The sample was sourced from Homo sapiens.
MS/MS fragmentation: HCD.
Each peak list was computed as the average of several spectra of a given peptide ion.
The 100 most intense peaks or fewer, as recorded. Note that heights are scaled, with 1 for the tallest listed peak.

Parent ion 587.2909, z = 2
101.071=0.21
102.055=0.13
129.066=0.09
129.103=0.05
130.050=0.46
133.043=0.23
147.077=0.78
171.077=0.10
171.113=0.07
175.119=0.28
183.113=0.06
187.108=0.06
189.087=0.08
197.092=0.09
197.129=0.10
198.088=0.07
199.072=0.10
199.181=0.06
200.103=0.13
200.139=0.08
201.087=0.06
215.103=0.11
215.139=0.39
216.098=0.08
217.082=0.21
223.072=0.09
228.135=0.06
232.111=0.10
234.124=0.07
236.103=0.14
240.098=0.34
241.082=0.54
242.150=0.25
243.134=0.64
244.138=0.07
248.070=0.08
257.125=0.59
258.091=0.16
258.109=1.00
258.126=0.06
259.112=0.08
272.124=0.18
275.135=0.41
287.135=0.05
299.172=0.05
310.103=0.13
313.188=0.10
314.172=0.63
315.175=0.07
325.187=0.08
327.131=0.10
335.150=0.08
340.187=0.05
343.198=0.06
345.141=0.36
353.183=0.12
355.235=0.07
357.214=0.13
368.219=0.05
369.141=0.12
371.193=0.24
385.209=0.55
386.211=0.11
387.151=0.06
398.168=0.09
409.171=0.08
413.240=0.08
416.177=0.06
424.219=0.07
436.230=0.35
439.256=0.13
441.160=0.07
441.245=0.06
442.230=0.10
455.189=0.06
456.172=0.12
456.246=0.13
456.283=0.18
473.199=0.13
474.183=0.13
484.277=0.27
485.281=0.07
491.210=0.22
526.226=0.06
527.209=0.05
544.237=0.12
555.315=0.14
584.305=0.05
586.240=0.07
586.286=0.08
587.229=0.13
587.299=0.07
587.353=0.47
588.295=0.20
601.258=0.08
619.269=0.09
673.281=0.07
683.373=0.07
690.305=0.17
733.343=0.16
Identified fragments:
147.077	y1 +Q
275.135	y2 +Q
491.210	y4 +SE
619.269	y5 +Q
690.305	y6 +A
243.134	b2 +LE
314.172	b3 +A
385.209	b4 +A
484.277	b5 +V
555.315	b6 +A
683.373	b7 +Q
129.066	y1-H2O
130.050	y1-NH3
257.125	y2-H2O
258.109	y2-NH3
387.151	y3-NH3
473.199	y4-H2O
474.183	y4-NH3
601.258	y5-H2O
673.281	y6-NH3
215.139	a2
357.214	a4
456.283	a5
587.299	precursor++
242.150	internal AAV
272.124	internal EAA
287.135	internal AQS
299.172	internal VAQ
313.188	internal AAVA
327.131	internal QSE-H2O
345.141	internal QSE
371.193	internal EAAV
416.177	internal AQSE
101.071	Q immonium
102.055	E immonium
244.138	b2 13C
258.126	y2-H2O 13C
259.112	y2-NH3 13C
315.175	b3 13C
386.211	b4 13C
485.281	b5 13C
Best hit: LEAAVAQSEQQ
Confidence: 99%
Other candidates: none
Modifications: none
Calculated monoisotopic mass: 1172.5673 Da
Bond coverage: 8 of 10